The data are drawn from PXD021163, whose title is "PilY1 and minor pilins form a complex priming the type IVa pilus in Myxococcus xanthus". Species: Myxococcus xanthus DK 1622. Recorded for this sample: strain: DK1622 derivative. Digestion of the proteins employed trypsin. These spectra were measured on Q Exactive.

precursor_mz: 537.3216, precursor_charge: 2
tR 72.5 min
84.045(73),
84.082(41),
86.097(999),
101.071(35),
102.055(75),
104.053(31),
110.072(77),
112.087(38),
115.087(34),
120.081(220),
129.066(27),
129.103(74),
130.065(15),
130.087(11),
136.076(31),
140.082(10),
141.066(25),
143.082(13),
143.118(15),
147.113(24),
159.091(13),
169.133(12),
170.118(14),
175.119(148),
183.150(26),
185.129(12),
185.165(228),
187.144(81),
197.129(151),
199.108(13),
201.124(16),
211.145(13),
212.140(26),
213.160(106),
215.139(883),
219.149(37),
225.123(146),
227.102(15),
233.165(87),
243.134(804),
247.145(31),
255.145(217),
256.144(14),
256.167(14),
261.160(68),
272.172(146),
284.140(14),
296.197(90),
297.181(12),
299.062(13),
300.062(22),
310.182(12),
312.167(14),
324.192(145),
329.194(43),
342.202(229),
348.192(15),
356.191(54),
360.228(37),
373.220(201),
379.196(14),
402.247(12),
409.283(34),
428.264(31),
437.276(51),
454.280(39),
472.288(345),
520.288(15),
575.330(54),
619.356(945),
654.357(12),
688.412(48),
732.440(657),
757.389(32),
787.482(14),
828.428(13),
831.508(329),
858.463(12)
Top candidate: ELVIFVTPR
Confidence in the match: secure, 99%
Modifications: none | Precursor error: +0.5 ppm | Intensity explained: 85% | Bonds covered: 7 of 8 | Taxon: Myxococcus xanthus | Precursor neutral mass: 1072.629 Da | Residues whose order the peaks leave open: E1-L2
Matched peaks: imm E-H2O 84.045; imm L/I 86.097; a1 102.055; imm R-NH3 112.087; imm F 120.081; y1 175.119; int(LV-CO) 185.165; int(TP) 199.108; int(VT) 201.124; int(LV) 213.160; a2 215.139; int(FV-CO) 219.149; b2-H2O 225.123; int(IF-CO) 233.165; b2 243.134; int(FV) 247.145; y2-NH3 255.145; int(IF) 261.160; y2 272.172; y5²⁺ 310.182; b3-H2O 324.192; b3 342.202; int(FVT) 348.192; y3-NH3 356.191; int(VIF) 360.228; y3 373.220; b4-H2O 437.276; y4-H2O 454.280; y4 472.288; y5 619.356; y6 732.440; y7 831.508